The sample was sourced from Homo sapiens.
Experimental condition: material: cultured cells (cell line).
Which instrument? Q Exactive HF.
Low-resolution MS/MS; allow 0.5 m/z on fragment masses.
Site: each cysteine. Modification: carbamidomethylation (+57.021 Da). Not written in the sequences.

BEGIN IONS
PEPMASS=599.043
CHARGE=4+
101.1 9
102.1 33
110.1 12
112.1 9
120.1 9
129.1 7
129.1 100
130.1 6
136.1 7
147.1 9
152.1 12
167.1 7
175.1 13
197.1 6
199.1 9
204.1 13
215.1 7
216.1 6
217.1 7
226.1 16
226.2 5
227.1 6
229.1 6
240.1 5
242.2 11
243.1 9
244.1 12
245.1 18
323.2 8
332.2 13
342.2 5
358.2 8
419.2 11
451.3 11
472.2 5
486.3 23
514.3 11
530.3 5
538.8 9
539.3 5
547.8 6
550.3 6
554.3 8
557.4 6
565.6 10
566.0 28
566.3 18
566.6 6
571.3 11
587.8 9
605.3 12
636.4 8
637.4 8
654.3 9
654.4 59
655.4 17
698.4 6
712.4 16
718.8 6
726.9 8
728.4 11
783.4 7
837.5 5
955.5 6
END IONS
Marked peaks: nothing assigned
Hits: unidentified
Measured neutral mass: 2392.143 Da